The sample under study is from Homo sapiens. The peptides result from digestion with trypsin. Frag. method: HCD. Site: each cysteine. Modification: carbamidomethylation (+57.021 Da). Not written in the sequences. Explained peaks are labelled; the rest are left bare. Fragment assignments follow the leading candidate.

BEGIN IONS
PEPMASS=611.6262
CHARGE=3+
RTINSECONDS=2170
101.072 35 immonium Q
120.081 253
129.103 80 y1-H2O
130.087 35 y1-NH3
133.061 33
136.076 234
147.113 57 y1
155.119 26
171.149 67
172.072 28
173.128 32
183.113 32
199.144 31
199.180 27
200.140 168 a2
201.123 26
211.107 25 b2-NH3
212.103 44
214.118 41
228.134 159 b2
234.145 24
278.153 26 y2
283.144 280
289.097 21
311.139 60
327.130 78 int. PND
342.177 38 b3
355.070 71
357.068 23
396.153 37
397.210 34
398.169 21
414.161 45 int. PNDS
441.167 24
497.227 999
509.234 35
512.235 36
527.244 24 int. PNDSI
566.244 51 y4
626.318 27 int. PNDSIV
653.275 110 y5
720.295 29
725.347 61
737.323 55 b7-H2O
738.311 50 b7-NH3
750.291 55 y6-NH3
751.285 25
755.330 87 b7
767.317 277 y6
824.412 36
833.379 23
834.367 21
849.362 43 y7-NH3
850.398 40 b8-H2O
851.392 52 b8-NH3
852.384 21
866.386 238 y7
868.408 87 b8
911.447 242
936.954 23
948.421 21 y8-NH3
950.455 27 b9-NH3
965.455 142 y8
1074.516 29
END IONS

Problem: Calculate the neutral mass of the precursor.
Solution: By the relation M = (m/z − 1.00728) × 3, M is 1831.857 Da.

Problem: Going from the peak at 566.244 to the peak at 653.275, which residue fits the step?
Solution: Subtraction gives 87.031, which matches the residue mass of serine (S) (87.032).

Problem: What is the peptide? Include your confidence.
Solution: NLNPNDSIVVNSCQMK
Posterior probability: 0.99

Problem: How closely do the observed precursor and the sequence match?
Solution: Expected m/z 611.6258; deviation +0.6 ppm.

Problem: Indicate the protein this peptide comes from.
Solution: General transcription factor 3C polypeptide 1 (GTF3C1, Q12789), residues 1661 to 1676.

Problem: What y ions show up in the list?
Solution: y1, y2, y4, y5, y6, y7 and y8.